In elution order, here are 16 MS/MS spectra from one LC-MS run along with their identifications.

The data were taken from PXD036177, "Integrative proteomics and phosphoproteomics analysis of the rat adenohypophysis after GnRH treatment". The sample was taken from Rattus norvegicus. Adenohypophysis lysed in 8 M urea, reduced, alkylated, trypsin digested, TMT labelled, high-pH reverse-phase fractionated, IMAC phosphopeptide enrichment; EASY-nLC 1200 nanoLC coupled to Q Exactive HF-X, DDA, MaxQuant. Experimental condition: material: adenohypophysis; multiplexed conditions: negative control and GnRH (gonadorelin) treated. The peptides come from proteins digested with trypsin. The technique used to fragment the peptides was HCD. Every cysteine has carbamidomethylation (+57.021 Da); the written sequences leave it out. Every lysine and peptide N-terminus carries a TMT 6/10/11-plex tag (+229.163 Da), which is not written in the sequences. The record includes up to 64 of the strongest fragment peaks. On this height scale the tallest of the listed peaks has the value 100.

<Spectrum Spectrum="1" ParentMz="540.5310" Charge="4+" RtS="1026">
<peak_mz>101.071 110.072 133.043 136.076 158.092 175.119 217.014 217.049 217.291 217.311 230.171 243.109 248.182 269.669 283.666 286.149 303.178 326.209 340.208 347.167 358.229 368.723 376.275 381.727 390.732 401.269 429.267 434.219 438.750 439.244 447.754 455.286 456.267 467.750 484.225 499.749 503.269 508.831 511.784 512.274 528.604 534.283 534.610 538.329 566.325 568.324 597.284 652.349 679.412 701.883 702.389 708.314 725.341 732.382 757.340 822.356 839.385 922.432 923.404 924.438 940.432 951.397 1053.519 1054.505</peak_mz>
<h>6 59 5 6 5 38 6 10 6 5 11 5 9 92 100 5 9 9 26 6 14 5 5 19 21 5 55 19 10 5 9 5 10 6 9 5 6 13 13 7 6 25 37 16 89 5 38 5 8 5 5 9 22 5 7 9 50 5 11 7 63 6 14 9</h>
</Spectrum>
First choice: KGHQFSCVCLHGDR - 0.90
Intensity explained: 19%; Bond coverage: 6 of 13; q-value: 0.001; Observed mass: 2158.095 Da; Stretches of unproven order: K1-Q4, F5-C7, C9-L10, G12-D13
Ions assigned: 101.071: immonium Q | 110.072: immonium H | 133.043: immonium C(cam) | 158.092: y1-NH3 | 175.119: y1 | 230.171: whole tag | 347.167: y3 | 455.286: b4^2 | 484.225: y4 | 652.349: b7^2 | 701.883: b8^2 | 702.389: b8^2 M+1 | 757.340: y6 | 839.385: y7-NH3
Probable co-eluting peptide: QAHLTNQYMQR, charge 3, m/z 540.28; its peaks: 303.178: y2 | 429.267: b2 | 434.219: y3 | 566.325: b3 | 597.284: y4 | 725.341: y5 | 940.432: y7 | 1053.519: y8

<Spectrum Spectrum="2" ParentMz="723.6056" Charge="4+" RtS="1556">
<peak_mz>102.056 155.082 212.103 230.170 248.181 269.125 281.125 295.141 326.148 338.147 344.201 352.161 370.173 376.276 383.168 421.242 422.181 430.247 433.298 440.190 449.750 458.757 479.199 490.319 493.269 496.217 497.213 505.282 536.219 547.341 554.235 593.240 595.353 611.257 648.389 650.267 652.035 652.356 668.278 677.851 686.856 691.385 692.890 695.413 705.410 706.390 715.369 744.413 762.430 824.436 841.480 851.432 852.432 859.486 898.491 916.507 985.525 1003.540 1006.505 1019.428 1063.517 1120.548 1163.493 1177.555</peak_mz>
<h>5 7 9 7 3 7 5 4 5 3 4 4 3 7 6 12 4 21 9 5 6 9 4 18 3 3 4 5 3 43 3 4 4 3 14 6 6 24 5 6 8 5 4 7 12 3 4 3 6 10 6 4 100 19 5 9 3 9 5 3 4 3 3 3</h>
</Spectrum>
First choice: TSSFAEPGGGGGGGGGGPGGSASGPGGTGGGK - 0.99
Intensity explained: 79%; Bond coverage: 17 of 31; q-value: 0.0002; Observed mass: 2890.393 Da; Stretches of unproven order: T1-S3, A5-E6, P7-G8, P18-A22
Ions assigned: 102.056: immonium E | 155.082: internal PG | 212.103: internal PGG | 230.170: whole tag | 269.125: internal PGGG | 326.148: internal PGGGG | 344.201: y6-H2O^2 | 370.173: internal PGGSA | 376.276: y1 | 383.168: internal PGGGGG | 421.242: y8-H2O^2 | 430.247: y8^2 | 433.298: y2 | 449.750: y9-H2O^2 | 458.757: y9^2 | 490.319: y3 | 493.269: y10-H2O^2 | 505.282: b3 | 547.341: y4 | 648.389: y5 | 652.356: b4 | 677.851: y15-H2O^2 | 686.856: y15^2 | 705.410: y6 | 715.369: y16^2 | 762.430: y7 | 824.436: a6 | 841.480: y8-H2O | 852.432: b6 | 859.486: y8 | 898.491: y9-H2O | 916.507: y9 | 985.525: y10-H2O | 1003.540: y10 | 1006.505: b8 | 1120.548: b10

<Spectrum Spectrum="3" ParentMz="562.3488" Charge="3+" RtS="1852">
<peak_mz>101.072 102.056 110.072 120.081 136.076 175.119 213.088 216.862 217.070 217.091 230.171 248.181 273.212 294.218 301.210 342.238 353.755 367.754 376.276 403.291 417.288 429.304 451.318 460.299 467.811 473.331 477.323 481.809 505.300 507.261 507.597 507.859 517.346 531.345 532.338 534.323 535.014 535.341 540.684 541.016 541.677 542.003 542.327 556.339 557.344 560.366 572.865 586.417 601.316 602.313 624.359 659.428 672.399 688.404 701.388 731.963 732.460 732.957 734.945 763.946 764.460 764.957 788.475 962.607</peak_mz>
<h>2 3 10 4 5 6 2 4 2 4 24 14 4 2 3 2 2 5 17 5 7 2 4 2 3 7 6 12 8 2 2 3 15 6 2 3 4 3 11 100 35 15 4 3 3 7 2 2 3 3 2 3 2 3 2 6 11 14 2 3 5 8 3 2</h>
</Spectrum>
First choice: KFVEVM[Oxidation]TK - 0.90
Intensity explained: 43%; Bond coverage: 7 of 7; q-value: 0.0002; Observed mass: 1684.025 Da; Stretches of unproven order: none
Ions assigned: 102.056: immonium E | 120.081: immonium F | 230.171: whole tag | 294.218: b1^2 | 367.754: b2^2 | 376.276: y1 | 417.288: b3^2 | 460.299: y2-NH3 | 477.323: y2 | 481.809: b4^2 | 531.345: b5^2 | 541.016: prec-CH4SO^3 | 556.339: prec-H2O^3 | 624.359: y3 | 659.428: y4-CH4SO | 788.475: y5-CH4SO | 962.607: b4

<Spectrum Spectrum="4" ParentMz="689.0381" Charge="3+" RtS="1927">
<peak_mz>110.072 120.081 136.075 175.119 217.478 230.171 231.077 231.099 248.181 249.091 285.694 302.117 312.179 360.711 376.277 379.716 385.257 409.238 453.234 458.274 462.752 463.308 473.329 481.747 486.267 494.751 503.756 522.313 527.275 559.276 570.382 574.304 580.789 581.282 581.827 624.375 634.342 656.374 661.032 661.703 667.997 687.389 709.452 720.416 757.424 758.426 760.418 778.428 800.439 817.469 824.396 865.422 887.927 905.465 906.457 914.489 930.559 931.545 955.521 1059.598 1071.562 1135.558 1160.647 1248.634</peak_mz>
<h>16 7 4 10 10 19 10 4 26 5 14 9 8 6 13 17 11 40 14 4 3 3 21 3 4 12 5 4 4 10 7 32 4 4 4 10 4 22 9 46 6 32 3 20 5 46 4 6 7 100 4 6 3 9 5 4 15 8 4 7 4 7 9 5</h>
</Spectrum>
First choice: AASDIAM[Oxidation]TELPPTHPIR - 0.99
Intensity explained: 52%; Bond coverage: 11 of 16; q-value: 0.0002; Observed mass: 2064.092 Da; Stretches of unproven order: A1-D4, P12-T13, P15-I16
Ions assigned: 110.072: immonium H | 175.119: y1 | 230.171: whole tag | 231.099: internal TE | 249.091: internal M[Oxidation]T | 360.711: y6^2 | 385.257: y3 | 409.238: y7^2 | 522.313: y4 | 574.304: b4 | 687.389: b5 | 720.416: y6 | 758.426: b6 | 800.439: y7-NH3 | 817.469: y7 | 905.465: b7 | 930.559: y8 | 1059.598: y9 | 1135.558: b9 | 1160.647: y10 | 1248.634: b10

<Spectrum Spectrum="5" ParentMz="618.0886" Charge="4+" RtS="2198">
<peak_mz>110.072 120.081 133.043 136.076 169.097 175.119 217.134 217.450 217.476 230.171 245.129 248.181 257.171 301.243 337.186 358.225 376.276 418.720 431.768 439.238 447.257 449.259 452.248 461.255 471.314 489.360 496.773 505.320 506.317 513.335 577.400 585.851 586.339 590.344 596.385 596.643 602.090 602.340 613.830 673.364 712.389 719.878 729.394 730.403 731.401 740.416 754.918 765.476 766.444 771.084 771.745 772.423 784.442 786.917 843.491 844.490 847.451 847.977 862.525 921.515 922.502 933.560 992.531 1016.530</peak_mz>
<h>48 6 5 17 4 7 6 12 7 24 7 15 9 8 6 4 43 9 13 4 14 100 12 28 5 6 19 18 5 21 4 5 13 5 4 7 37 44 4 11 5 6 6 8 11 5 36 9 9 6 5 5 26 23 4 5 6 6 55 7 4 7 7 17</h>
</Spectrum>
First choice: VLM[Oxidation]ATNRPDTLDPALMRPGR - 0.90
Intensity explained: 28%; Bond coverage: 3 of 19; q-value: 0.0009; Observed mass: 2468.325 Da; Stretches of unproven order: V1-R7, P8-D12, P13-G19
Ions assigned: 175.119: y1 | 230.171: whole tag | 301.243: a1 | 449.259: y8^2 | 602.090: prec-CH4SO^4 | 602.340: prec-CH4SO^4 M+1 | 712.389: y6-NH3 | 719.878: y13^2 | 786.917: b12^2

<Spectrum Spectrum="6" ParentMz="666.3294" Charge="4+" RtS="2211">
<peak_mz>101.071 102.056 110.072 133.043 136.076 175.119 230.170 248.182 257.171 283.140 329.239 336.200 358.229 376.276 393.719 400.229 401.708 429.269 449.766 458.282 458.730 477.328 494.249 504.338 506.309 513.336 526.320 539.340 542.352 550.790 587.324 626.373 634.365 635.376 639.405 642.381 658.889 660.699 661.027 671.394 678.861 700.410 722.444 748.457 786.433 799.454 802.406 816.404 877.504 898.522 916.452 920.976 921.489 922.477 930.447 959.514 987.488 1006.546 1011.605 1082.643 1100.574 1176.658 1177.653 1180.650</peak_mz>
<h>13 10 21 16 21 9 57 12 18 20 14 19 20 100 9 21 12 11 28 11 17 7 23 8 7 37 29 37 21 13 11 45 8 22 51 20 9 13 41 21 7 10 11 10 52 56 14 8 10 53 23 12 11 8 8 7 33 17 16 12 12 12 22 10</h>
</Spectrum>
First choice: QPAIM[Oxidation]PGQSYGLEDGSCSYK - 0.90
Intensity explained: 37%; Bond coverage: 8 of 19; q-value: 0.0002; Observed mass: 2661.288 Da; Stretches of unproven order: P2-A3, P6-D14, G15-C17
Ions assigned: 101.071: immonium Q | 102.056: immonium E | 133.043: immonium C(cam) | 136.076: immonium Y | 230.170: whole tag | 283.140: internal PGQ | 358.229: b1 | 376.276: y1 | 526.320: b3 | 539.340: y2 | 626.373: y3 | 639.405: b4 | 722.444: b5-CH4SO | 786.433: b5 | 930.447: y6

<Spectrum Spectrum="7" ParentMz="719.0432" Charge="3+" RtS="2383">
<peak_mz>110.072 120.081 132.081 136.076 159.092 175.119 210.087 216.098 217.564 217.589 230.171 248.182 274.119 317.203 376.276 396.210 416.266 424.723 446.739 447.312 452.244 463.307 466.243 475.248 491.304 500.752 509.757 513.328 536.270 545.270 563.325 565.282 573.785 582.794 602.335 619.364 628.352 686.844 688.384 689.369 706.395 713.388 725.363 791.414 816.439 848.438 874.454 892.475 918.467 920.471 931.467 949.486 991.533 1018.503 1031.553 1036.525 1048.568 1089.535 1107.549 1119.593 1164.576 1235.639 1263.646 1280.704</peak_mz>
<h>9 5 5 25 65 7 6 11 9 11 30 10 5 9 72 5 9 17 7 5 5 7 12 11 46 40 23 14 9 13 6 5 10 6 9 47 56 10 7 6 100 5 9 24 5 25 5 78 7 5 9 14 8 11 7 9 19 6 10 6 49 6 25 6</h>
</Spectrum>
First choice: SPVDYGTSAGVWSQDK - 0.99
Intensity explained: 72%; Bond coverage: 14 of 15; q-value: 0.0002; Observed mass: 2154.108 Da; Stretches of unproven order: P2-V3
Ions assigned: 136.076: immonium Y | 159.092: immonium W | 216.098: internal SQ | 230.171: whole tag | 274.119: internal WS | 317.203: b1 | 376.276: y1 | 446.739: y5^2 | 491.304: y2 | 513.328: b3 | 602.335: y3-NH3 | 619.364: y3 | 628.352: b4 | 688.384: y4-H2O | 689.369: y4-NH3 | 706.395: y4 | 791.414: b5 | 848.438: b6 | 892.475: y5 | 931.467: b7-H2O | 949.486: b7 | 1018.503: b8-H2O | 1036.525: b8 | 1048.568: y7 | 1089.535: b9-H2O | 1107.549: b9 | 1119.593: y8 | 1164.576: b10 | 1263.646: b11

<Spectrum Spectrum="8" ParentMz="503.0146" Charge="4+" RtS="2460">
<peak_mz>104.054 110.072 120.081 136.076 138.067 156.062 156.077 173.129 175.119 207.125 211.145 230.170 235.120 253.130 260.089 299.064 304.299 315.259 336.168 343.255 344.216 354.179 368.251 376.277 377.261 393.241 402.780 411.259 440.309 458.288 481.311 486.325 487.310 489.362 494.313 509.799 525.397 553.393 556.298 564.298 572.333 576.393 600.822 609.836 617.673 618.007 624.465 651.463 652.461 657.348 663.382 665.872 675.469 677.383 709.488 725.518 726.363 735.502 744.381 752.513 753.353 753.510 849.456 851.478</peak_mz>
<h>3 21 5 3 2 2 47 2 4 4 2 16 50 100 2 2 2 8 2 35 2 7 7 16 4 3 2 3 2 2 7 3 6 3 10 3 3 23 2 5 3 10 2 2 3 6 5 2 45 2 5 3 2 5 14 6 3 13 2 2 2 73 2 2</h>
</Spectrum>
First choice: YYTSASGDEMVSLK - 0.90
Intensity explained: 10%; Bond coverage: 8 of 13; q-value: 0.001; Observed mass: 2008.029 Da; Stretches of unproven order: A5-M10
Ions assigned: 104.054: immonium M | 136.076: immonium Y | 230.170: whole tag | 376.277: y1 | 393.241: b1 | 489.362: y2 | 556.298: b2 | 576.393: y3 | 657.348: b3 | 675.469: y4 | 726.363: b4-H2O | 744.381: b4

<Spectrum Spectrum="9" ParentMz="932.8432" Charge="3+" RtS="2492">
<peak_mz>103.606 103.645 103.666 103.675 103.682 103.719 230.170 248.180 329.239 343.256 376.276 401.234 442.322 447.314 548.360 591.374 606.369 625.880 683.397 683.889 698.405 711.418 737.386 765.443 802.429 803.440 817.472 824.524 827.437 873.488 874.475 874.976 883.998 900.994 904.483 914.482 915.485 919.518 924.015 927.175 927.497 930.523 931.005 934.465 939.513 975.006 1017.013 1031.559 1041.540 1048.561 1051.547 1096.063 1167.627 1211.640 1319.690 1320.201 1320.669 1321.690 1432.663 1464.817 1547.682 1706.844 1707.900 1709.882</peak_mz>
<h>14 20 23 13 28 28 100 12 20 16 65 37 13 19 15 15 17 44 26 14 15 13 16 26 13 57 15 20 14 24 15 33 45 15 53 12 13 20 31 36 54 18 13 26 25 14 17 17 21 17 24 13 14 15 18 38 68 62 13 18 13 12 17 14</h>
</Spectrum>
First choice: ACYLSINPQKDEALETEK - 0.99
Intensity explained: 30%; Bond coverage: 10 of 17; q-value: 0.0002; Observed mass: 2795.508 Da; Stretches of unproven order: A1-L4, S5-I6, P8-K10, T16-E17
Ions assigned: 230.170: whole tag | 376.276: y1 | 606.369: y3 | 698.405: internal PQKD | 737.386: b4 | 817.472: b10^2 | 873.488: y11^2 | 874.976: b11^2 | 919.518: y6 | 927.175: prec-NH3^3 | 930.523: y12^2 | 939.513: b12^2 | 975.006: b13^2 | 1031.559: b14^2 | 1048.561: y7 | 1051.547: b7 | 1096.063: b15^2

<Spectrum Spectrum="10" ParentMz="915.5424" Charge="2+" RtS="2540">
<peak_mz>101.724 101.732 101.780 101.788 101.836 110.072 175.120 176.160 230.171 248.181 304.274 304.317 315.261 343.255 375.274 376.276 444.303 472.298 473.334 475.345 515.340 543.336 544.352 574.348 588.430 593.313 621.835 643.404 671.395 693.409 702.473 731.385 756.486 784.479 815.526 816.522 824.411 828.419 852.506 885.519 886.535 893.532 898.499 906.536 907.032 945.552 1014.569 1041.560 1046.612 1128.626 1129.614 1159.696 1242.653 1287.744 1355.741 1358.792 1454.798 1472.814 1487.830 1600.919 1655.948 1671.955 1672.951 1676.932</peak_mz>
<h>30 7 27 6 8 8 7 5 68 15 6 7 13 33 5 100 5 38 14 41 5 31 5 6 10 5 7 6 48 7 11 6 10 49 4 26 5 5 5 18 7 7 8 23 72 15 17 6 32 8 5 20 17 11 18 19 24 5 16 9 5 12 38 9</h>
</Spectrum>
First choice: LEAQLTENNIVK - 0.99
Intensity explained: 72%; Bond coverage: 11 of 11; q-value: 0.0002; Observed mass: 1829.070 Da; Stretches of unproven order: none
Ions assigned: 230.171: whole tag | 315.261: a1 | 343.255: b1 | 376.276: y1 | 444.303: a2 | 472.298: b2 | 475.345: y2 | 515.340: a3 | 543.336: b3 | 588.430: y3 | 643.404: a4 | 671.395: b4 | 702.473: y4 | 756.486: a5 | 784.479: b5 | 816.522: y5 | 885.519: b6 | 906.536: prec-H2O^2 | 907.032: prec-NH3^2 | 945.552: y6 | 1014.569: b7 | 1046.612: y7 | 1128.626: b8 | 1159.696: y8 | 1242.653: b9 | 1287.744: y9 | 1355.741: b10 | 1358.792: y10 | 1454.798: b11 | 1487.830: y11

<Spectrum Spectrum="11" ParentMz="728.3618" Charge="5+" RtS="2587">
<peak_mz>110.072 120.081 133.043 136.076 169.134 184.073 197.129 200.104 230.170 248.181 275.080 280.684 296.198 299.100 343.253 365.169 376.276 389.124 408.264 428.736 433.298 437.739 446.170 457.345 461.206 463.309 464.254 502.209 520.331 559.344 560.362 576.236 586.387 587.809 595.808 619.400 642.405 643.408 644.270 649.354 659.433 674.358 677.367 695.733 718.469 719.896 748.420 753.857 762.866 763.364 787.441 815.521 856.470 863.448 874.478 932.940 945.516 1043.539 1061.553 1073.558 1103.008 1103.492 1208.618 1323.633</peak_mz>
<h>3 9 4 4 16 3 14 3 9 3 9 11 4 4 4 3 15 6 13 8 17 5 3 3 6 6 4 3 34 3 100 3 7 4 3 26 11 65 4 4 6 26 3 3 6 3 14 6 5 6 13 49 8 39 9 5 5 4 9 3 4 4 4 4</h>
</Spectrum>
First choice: LESDISAQTEYCHTPCTVNCNIPVVSGK - 0.90
Intensity explained: 39%; Bond coverage: 12 of 27; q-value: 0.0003; Observed mass: 3636.773 Da; Stretches of unproven order: E2-D4, Q8-T14, P15-I22
Ions assigned: 110.072: immonium H | 133.043: immonium C(cam) | 136.076: immonium Y | 230.170: whole tag | 296.198: internal PVV | 343.253: b1 | 376.276: y1 | 389.124: internal NCN | 408.264: y6^2 | 433.298: y2 | 502.209: internal NCNI | 520.331: y3 | 619.400: y4 | 674.358: b4 | 718.469: y5 | 787.441: b5 | 815.521: y6 | 856.470: b6-H2O | 874.478: b6 | 932.940: b14^2 | 945.516: b7 | 1103.008: b17-H2O^2 | 1103.492: b17-NH3^2
Probable co-eluting peptide: AFNSVDPTFDNSVPSK, charge 3, m/z 728.38; its peaks: 463.309: y2 | 560.362: y3 | 649.354: b4 | 659.433: y4 | 748.420: b5 | 863.448: b6 | 1061.553: b8 | 1208.618: b9

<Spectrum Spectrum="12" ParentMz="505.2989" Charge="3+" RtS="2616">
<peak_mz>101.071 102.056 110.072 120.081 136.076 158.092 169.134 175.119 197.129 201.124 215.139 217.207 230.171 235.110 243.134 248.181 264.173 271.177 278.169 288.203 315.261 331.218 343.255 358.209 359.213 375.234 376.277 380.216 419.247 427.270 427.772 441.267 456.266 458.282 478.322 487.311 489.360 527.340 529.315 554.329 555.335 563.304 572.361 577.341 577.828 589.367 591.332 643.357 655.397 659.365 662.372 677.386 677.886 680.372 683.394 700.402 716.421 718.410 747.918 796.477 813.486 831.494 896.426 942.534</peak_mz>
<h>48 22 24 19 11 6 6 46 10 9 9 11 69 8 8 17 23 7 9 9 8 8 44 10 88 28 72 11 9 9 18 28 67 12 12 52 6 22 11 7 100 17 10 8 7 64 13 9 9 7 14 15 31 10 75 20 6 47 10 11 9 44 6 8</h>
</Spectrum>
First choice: EPVQLETLSIR - 0.99
Intensity explained: 60%; Bond coverage: 9 of 10; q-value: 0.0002; Observed mass: 1512.875 Da; Stretches of unproven order: T7-L8
Ions assigned: 101.071: immonium Q | 102.056: immonium E | 158.092: y1-NH3 | 169.134: internal PV-CO | 175.119: y1 | 197.129: internal PV | 201.124: internal LS | 215.139: internal TL | 230.171: whole tag | 243.134: internal LE | 271.177: y2-NH3 | 288.203: y2 | 331.218: a1 | 358.209: y3-NH3 | 359.213: b1 | 375.234: y3 | 456.266: b2 | 527.340: a3 | 555.335: b3 | 589.367: y5 | 655.397: a4 | 683.394: b4 | 700.402: y6-H2O | 718.410: y6 | 796.477: b5 | 813.486: y7-H2O | 831.494: y7 | 942.534: y8-NH3

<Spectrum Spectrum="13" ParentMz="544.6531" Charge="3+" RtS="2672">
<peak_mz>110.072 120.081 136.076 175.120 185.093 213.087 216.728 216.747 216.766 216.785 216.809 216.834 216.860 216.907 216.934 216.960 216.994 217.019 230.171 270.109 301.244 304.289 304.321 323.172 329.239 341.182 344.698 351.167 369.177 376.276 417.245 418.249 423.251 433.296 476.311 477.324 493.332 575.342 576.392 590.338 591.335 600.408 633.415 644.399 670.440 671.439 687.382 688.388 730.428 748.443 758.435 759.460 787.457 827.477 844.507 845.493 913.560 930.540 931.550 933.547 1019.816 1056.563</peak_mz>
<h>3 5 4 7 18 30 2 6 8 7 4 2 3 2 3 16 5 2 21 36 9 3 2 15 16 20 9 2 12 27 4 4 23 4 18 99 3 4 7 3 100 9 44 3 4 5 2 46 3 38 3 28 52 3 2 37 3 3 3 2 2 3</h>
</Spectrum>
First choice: VFDPVPDGVTK - 0.99
Intensity explained: 78%; Bond coverage: 10 of 10; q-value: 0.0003; Observed mass: 1630.937 Da; Stretches of unproven order: none
Ions assigned: 120.081: immonium F | 185.093: internal DP-CO | 213.087: internal DP | 230.171: whole tag | 270.109: internal PDG | 301.244: a1 | 329.239: b1 | 369.177: internal VPDG | 376.276: y1 | 423.251: y6^2 | 476.311: b2 | 477.324: y2 | 576.392: y3 | 591.335: b3 | 633.415: y4 | 688.388: b4 | 730.428: y5-H2O | 748.443: y5 | 759.460: a5 | 787.457: b5 | 827.477: y6-H2O | 845.493: y6 | 1056.563: b8

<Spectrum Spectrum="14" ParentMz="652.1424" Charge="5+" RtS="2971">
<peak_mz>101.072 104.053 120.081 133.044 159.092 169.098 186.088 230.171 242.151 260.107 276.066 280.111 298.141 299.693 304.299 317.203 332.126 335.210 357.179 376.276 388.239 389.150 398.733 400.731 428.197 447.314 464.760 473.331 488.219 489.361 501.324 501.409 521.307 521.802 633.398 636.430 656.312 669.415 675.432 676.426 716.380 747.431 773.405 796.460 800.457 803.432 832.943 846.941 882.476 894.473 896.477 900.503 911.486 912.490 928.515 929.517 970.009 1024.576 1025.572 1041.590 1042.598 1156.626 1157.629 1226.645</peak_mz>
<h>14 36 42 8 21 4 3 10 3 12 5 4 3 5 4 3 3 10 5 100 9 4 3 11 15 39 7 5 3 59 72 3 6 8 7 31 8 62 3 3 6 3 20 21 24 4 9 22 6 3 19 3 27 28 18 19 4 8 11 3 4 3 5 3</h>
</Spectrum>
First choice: SGPFGQIFRPDNFVFGQSGAGNNWAK - 0.90
Intensity explained: 34%; Bond coverage: 11 of 25; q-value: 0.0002; Observed mass: 3255.676 Da; Stretches of unproven order: G2-Q6, I7-D11, G16-N22
Ions assigned: 101.072: immonium Q | 120.081: immonium F | 159.092: immonium W | 186.088: internal GAG | 230.171: whole tag | 317.203: b1 | 376.276: y1 | 447.314: y2 | 633.398: y3 | 716.380: b11^2 | 747.431: y4 | 773.405: b12^2 | 803.432: b6 | 846.941: b13^2 | 896.477: b14^2 | 970.009: b15^2
Probable co-eluting peptide: SAIPAMQLDCFIK, charge 3, m/z 651.37; its peaks: 388.239: b2 | 489.361: y2 | 501.324: b3 | 636.430: y3 | 669.415: b5 | 796.460: y4 | 800.457: b6 | 911.486: y5 | 928.515: b7 | 1024.576: y6 | 1156.626: b9

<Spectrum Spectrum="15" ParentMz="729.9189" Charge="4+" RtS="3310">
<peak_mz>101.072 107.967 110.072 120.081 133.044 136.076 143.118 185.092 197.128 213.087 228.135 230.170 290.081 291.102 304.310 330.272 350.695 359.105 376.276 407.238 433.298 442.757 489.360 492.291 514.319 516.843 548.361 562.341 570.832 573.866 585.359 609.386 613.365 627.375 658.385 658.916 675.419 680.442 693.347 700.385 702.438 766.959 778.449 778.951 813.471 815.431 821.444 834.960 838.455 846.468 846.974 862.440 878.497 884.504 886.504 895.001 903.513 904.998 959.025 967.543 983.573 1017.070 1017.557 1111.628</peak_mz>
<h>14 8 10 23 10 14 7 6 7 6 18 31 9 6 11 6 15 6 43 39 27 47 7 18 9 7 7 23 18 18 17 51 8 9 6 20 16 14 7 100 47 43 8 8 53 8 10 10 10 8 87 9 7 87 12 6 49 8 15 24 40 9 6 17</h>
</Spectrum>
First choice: NVAADIAVQLCESVANKLEGK - 0.99
Intensity explained: 69%; Bond coverage: 18 of 20; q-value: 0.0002; Observed mass: 2915.646 Da; Stretches of unproven order: N1-A3
Ions assigned: 101.072: immonium Q | 133.044: immonium C(cam) | 228.135: internal VQ | 230.170: whole tag | 290.081: internal CE | 376.276: y1 | 433.298: y2 | 514.319: b3 | 516.843: y5^2 | 562.341: y3 | 573.866: y6^2 | 585.359: b4 | 609.386: y7^2 | 658.916: y8^2 | 675.419: y4 | 700.385: b5 | 702.438: y9^2 | 766.959: y10^2 | 813.471: b6 | 838.455: y11-NH3^2 | 846.974: y11^2 | 884.504: b7 | 895.001: y12-NH3^2 | 903.513: y12^2 | 959.025: y13-NH3^2 | 967.543: y13^2 | 983.573: b8 | 1017.070: y14^2 | 1111.628: b9

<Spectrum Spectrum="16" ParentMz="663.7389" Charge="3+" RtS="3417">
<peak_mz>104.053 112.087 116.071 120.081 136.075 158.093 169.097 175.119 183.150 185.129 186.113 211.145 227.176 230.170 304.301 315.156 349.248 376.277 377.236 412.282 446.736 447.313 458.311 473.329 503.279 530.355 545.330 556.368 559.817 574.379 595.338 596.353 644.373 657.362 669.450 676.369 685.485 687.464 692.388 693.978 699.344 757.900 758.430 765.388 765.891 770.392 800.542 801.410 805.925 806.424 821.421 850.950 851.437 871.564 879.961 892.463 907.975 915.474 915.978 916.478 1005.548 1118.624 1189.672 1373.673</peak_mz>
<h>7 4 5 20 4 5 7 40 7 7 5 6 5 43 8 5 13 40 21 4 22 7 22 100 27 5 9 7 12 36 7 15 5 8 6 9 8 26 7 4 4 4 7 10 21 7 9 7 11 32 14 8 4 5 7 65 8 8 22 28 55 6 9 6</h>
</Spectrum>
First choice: TVFDEAIIAILTPK - 0.99
Intensity explained: 48%; Bond coverage: 10 of 13; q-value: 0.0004; Observed mass: 1988.195 Da; Stretches of unproven order: T1-D4
Ions assigned: 120.081: immonium F | 185.129: internal AI | 227.176: internal II | 230.170: whole tag | 376.277: y1 | 412.282: b2-H2O | 473.329: y2 | 556.368: y3-H2O | 574.379: y3 | 669.450: y4-H2O | 687.464: y4 | 692.388: b4 | 800.542: y5 | 821.421: b5 | 892.463: b6 | 1005.548: b7 | 1118.624: b8 | 1189.672: b9